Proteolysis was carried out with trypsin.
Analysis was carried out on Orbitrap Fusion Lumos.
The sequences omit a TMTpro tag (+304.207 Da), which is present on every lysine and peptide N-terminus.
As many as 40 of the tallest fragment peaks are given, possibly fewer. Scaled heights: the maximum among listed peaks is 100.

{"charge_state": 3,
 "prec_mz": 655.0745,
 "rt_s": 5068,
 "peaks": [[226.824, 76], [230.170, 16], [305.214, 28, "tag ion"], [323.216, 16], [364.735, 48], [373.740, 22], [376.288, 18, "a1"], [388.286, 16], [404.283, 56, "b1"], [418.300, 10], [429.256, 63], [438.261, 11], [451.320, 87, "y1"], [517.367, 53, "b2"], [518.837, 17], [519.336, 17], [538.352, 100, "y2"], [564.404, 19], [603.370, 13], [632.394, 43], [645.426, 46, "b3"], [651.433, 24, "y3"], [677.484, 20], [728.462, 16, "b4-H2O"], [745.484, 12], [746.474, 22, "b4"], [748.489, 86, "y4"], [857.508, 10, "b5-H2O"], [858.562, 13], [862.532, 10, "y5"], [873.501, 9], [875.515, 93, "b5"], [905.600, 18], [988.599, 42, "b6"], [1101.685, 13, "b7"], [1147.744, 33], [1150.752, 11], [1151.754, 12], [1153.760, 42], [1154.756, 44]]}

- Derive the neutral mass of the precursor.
  1962.202 Da, calculated as (m/z − 1.00728) × 3.

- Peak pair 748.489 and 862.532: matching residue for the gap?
  Between the peaks lies a gap of 114.043, matching asparagine (N), for which the residue mass is 114.043.

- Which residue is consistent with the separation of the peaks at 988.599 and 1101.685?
  Gap of 113.086 observed, consistent with residue mass 113.084 for leucine or isoleucine (L/I).

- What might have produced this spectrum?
  VIQTELLNPLSK (prob. 99%)

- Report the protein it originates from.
  Chaperone protein ClpB (clpB, Q6MIV0), residues 820 to 831.

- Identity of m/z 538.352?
  It is y2 at m/z 538.352: the last 2 residues (SK), charge 1+.

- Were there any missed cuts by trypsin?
  No, none.

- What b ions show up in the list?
  b1, b2, b3, b4, b5, b6 and b7.